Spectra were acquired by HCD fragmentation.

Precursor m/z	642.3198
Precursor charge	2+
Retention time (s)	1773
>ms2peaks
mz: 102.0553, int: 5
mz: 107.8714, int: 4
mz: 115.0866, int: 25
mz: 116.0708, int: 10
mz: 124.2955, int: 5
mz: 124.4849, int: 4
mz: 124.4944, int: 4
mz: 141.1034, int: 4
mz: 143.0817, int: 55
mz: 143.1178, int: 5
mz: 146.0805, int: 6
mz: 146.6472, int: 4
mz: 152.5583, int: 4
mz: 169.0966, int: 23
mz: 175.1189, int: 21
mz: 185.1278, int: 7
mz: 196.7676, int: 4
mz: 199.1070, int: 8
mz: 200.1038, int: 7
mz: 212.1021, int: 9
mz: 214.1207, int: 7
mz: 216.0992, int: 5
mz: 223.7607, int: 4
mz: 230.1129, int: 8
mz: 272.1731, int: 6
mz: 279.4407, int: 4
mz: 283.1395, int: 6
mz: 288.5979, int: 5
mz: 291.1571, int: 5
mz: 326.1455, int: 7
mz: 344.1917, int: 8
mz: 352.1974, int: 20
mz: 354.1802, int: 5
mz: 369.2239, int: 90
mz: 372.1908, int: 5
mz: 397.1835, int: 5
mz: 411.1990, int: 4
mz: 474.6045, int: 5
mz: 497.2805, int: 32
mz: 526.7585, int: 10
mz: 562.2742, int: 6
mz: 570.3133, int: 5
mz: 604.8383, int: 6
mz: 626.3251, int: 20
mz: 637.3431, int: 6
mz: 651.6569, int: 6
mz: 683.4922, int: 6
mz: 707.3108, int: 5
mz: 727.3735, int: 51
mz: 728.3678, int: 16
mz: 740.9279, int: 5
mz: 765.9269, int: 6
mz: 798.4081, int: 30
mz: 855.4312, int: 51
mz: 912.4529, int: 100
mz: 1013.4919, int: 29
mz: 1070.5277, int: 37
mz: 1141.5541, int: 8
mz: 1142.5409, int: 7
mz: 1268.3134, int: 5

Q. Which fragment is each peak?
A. 175.12 (y1) | 272.17 (y2) | 369.22 (y3) | 497.28 (y4) | 626.33 (y5) | 727.37 (y6) | 798.41 (y7) | 855.43 (y8) | 912.45 (y9) | 1013.49 (y10) | 1070.53 (y11) | 1141.55 (y12) | 143.08 (b2) | 214.12 (b3) | 372.19 (b5) | 352.20 (y3-NH3) | 526.76 (y11-H2O 2+) | 562.27 (y12-H2O 2+) | 354.18 (b5-H2O) | 411.20 (b6-H2O) | 115.09 (a2) | 344.19 (a5) | 200.10 (internal AAG) | 212.10 (internal AGT-H2O) | 216.10 (internal GTG) | 230.11 (internal AGT) | 102.06 (E immonium)

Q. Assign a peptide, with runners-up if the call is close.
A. AAAGTGGATEQPPR
Confidence: secure

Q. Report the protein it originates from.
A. U4/U6.U5 tri-snRNP-associated protein 1 (SART1, O43290), residues 18 to 31.

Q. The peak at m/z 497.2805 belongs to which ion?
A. The ion y4 gives the peak at m/z 497.2805; it corresponds to the last 4 residues (QPPR), charge 1+.

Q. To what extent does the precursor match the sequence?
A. That is an error of -1.2 ppm, since the calculated m/z is 642.3206.